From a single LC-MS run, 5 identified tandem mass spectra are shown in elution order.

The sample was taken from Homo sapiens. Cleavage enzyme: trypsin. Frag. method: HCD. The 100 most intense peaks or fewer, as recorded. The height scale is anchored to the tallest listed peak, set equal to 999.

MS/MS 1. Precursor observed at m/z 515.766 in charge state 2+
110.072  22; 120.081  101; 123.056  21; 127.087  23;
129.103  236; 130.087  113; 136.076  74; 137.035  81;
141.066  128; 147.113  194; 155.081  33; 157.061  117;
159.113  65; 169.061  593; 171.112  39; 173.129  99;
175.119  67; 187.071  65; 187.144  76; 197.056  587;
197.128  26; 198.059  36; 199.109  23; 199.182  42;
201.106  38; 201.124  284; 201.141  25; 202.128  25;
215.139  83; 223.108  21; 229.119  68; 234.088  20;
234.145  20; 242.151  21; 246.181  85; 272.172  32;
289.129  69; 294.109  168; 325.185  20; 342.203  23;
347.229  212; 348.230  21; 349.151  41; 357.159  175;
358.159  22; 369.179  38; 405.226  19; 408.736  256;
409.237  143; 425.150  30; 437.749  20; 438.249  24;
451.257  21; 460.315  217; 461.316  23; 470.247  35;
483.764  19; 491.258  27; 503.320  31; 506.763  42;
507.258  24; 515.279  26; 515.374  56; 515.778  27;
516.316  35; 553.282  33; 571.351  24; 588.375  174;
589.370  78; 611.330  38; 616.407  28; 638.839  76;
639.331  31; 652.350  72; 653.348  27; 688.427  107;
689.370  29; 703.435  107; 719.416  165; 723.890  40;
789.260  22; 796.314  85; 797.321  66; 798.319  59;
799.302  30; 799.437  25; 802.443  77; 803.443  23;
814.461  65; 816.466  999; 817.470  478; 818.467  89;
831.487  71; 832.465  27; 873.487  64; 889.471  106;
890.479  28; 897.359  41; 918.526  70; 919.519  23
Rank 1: [Acetyl]-DGPMQITVK
Confidence: secure, 99%
Calculated mass: 1029.5165 Da; Intensity explained: 60%; Bonds covered: 8 of 8; Protein's organism: Homo sapiens
Fragment matches: {"816.466": "y7", "197.056": "b2-H2O", "817.470": "y7 M+1", "201.124": "int. TV", "408.736": "y7++", "129.103": "y1-H2O", "460.315": "y4", "347.229": "y3", "147.113": "y1", "357.159": "int. PMQ", "588.375": "y5", "294.109": "b3-H2O", "719.416": "y6", "409.237": "y7++ M+1", "130.087": "y1-NH3", "173.129": "int. TV-CO", "818.467": "y7 M+2", "246.181": "y2", "215.139": "int. IT", "187.144": "int. IT-CO", "187.071": "a2", "873.487": "y8", "506.763": "p-H2O++", "198.059": "b2-H2O M+1", "470.247": "int. PMQI", "155.081": "int. GP", "425.150": "b4-H2O", "197.128": "int. IT-H2O", "202.128": "int. TV M+1", "799.437": "y7-NH3", "571.351": "y5-NH3", "507.258": "p-NH3++", "127.087": "int. GP-CO", "461.316": "y4 M+1", "358.159": "int. PMQ M+1", "348.230": "y3 M+1", "242.151": "int. QI"}

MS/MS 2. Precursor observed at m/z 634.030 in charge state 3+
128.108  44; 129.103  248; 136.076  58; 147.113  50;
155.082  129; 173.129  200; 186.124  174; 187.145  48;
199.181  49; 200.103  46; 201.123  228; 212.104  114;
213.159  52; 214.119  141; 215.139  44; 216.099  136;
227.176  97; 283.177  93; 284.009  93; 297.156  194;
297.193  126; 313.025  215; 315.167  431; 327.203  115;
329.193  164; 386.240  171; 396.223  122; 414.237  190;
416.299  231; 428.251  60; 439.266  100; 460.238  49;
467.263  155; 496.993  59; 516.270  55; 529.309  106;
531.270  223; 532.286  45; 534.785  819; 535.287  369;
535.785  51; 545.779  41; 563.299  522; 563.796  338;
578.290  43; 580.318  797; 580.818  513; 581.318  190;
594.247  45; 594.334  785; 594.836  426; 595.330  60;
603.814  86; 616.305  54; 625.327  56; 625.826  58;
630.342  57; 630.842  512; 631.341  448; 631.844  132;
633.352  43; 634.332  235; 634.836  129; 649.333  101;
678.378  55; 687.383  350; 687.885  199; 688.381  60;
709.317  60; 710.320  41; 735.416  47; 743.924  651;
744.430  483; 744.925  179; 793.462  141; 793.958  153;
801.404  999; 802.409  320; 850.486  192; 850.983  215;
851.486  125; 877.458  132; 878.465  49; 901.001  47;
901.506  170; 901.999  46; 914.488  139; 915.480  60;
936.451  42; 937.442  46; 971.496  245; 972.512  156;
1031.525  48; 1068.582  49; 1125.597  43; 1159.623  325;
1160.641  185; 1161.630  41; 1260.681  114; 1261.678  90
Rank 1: VTNVLITPGKSQMDLRK
Confidence: secure, 99%
Calculated mass: 1899.0612 Da; Intensity explained: 48%; Bonds covered: 10 of 16; Protein's organism: Homo sapiens
Fragment matches: {"580.318": "y10++", "743.924": "y13++", "580.818": "y10++ M+1", "630.842": "y11++", "744.430": "y13++ M+1", "631.341": "y11++ M+1", "315.167": "b3", "687.383": "y12++", "1159.623": "y10", "129.103": "y1-H2O", "416.299": "y3", "201.123": "b2", "850.983": "y15++ M+1", "173.129": "a2", "687.885": "y12++ M+1", "297.156": "b3-H2O", "850.486": "y15++", "414.237": "b4", "581.318": "y10++ M+2", "744.925": "y13++ M+2", "386.240": "a4", "793.958": "y14++ M+1", "793.462": "y14++", "631.844": "y11++ M+2", "877.458": "y7", "851.486": "y15++ M+2", "396.223": "b4-H2O", "327.203": "int. NVL", "1260.681": "y11", "529.309": "y14+++", "283.177": "int. PGK", "1261.678": "y11 M+1", "688.381": "y12++ M+2", "428.251": "int. TNVL", "678.378": "y12-H2O++", "147.113": "y1", "878.465": "y7 M+1", "901.001": "y16++", "735.416": "y13-NH3++"}

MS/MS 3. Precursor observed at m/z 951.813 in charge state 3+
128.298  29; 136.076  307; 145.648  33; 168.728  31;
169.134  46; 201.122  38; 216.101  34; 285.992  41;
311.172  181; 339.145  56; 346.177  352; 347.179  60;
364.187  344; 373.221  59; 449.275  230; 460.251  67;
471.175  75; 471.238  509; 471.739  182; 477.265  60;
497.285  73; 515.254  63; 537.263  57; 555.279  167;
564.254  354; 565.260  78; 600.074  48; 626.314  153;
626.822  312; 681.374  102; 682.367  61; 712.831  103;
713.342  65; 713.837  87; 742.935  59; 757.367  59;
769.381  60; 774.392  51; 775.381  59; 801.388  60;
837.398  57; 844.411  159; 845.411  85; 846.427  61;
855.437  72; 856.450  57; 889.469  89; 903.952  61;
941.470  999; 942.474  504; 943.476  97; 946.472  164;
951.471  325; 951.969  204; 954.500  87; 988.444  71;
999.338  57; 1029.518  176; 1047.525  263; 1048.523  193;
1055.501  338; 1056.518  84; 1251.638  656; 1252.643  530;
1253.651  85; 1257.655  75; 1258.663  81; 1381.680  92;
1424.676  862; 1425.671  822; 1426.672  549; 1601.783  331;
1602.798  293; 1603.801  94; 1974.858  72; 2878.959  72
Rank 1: HGGSPQPLATTPLSQEPVNPPSEASPTR selected as M+1
Confidence: probable, 90%
Calculated mass: 2851.4100 Da; Intensity explained: 56%; Bonds covered: 12 of 27; Protein's organism: Homo sapiens
Fragment matches: {"941.470": "y9", "1251.638": "y12", "1252.643": "y12 M+1", "471.238": "y9++", "942.474": "y9 M+1", "564.254": "b6", "1055.501": "y10", "1601.783": "b16", "951.471": "p+++", "1602.798": "b16 M+1", "1047.525": "b11", "1048.523": "b11 M+1", "471.739": "y9++ M+1", "311.172": "int. PVN", "1029.518": "b11-H2O", "555.279": "int. PLSQE", "946.472": "b10", "844.411": "y8", "626.314": "y12++", "943.476": "y9 M+2", "1603.801": "b16 M+2", "1253.651": "y12 M+2", "845.411": "y8 M+1", "1258.663": "b13 M+1", "565.260": "b6 M+1", "1257.655": "b13", "460.251": "y4", "515.254": "b11-H2O++", "846.427": "y16-NH3++", "801.388": "b16++", "757.367": "b8-NH3", "373.221": "y3", "339.145": "b4", "774.392": "b8", "201.122": "int. LS"}

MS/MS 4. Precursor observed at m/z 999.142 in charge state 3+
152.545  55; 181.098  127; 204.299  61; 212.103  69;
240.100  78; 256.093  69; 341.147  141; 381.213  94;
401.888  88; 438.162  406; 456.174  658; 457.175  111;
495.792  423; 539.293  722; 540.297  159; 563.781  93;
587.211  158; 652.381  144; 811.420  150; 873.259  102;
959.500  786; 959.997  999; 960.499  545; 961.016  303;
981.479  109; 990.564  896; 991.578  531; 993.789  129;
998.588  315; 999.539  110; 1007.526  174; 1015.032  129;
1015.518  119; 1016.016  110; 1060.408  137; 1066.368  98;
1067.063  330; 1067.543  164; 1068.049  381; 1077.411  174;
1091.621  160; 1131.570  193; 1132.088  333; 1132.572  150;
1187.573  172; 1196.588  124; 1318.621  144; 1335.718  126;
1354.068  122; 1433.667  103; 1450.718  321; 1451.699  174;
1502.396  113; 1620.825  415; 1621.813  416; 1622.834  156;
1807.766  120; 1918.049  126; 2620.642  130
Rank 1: EAGTDMQESQPTVGLDDETPQLLGPTHK selected as M+1
Confidence: probable, 90%
Calculated mass: 2993.3924 Da; Intensity explained: 56%; Bonds covered: 10 of 27; Protein's organism: Homo sapiens
Fragment matches: {"959.997": "y18++ M+1", "990.564": "y9", "959.500": "y18++", "539.293": "y5", "456.174": "b5-H2O", "960.499": "y18++ M+2", "495.792": "y9++", "1620.825": "y15", "1067.063": "y20++", "1450.718": "y13", "1131.570": "y21++", "1077.411": "b10", "1091.621": "y10", "540.297": "y5 M+1", "587.211": "b6-H2O", "1318.621": "y24++", "652.381": "y6", "341.147": "b4-H2O", "1060.408": "b10-NH3", "1015.032": "y19-NH3++", "457.175": "b5-H2O M+1", "1433.667": "y13-NH3", "240.100": "b3-H2O"}

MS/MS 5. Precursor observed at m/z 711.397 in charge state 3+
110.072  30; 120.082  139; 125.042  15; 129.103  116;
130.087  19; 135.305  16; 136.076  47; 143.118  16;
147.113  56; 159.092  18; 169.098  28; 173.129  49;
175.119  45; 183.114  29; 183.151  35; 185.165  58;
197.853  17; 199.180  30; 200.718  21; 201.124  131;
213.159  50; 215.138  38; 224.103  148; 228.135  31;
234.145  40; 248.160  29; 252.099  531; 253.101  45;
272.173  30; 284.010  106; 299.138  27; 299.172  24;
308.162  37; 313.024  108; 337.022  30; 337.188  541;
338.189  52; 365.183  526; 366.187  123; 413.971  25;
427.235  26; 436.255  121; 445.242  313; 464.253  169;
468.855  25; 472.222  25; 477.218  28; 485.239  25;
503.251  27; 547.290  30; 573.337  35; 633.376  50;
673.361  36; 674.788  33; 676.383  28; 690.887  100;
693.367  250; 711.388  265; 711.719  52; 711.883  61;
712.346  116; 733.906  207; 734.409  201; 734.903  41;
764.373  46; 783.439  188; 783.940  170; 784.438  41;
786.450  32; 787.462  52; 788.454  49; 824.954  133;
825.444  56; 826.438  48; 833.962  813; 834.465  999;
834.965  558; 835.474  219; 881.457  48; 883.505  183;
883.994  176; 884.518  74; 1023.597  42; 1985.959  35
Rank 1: [Acetyl]-NPLVTVSDLQHVTLKPNSK
Confidence: secure, 99%
Calculated mass: 2131.1637 Da; Intensity explained: 47%; Bonds covered: 9 of 18; Protein's organism: Homo sapiens
Fragment matches: {"834.465": "y15++ M+1", "833.962": "y15++", "834.965": "y15++ M+2", "445.242": "y4", "835.474": "y15++ M+3", "733.906": "y13++", "734.409": "y13++ M+1", "783.439": "y14++", "883.994": "b16-H2O++", "783.940": "y14++ M+1", "824.954": "y15-H2O++", "129.103": "y1-H2O", "147.113": "y1", "825.444": "y15-NH3++", "787.462": "y7", "1023.597": "y9", "784.438": "y14++ M+2", "234.145": "y2", "673.361": "b12++", "573.337": "y5", "110.072": "imm H", "299.138": "int. PNS", "427.235": "y4-H2O", "130.087": "y1-NH3"}